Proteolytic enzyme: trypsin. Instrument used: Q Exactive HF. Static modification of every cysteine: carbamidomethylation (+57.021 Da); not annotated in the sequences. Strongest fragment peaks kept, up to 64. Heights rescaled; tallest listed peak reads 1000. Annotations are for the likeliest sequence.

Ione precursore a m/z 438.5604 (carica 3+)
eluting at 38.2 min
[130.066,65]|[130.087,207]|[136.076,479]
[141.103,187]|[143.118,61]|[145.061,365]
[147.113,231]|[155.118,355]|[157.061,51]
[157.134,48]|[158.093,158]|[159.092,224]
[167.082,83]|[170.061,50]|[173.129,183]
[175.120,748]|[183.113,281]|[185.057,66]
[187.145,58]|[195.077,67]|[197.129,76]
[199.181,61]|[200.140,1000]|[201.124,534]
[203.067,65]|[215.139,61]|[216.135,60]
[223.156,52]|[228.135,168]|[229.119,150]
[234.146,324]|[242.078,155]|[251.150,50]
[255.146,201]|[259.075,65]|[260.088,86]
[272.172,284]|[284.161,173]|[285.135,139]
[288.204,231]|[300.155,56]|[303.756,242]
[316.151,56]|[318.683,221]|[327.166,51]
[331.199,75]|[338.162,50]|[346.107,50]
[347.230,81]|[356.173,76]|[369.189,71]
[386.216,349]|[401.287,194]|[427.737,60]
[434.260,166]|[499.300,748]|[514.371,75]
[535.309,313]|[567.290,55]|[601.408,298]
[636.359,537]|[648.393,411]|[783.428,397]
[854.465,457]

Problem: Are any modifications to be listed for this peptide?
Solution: Nope.

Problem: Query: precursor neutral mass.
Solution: By the relation M = (m/z − 1.00728) × 3, M is 1312.659 Da.

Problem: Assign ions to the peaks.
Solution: {"b2": 145.061, "y1-NH3": 158.093, "y1": 175.120, "int(GSD-H2O)": 242.078, "y2-NH3": 255.146, "int(GSD)": 260.088, "y2": 272.172, "int(DIA)": 300.155, "int(SDI)": 316.151, "y5²⁺": 318.683, "int(AFH)": 356.173, "y3-NH3": 369.189, "y3": 386.216, "y7²⁺": 427.737, "y4": 499.300, "y5": 636.359, "y6": 783.428, "y7": 854.465}

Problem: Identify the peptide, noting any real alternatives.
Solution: SGSDIAFHLNPR 0.99

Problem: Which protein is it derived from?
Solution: Galectin (LOC100058771, F6VTF3), residues 276 to 287 (not unique: other genes encoding it, 1).

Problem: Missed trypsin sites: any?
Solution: No.

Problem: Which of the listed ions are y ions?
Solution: y1, y2, y3, y4, y5, y6 and y7.

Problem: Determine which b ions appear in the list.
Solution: b2.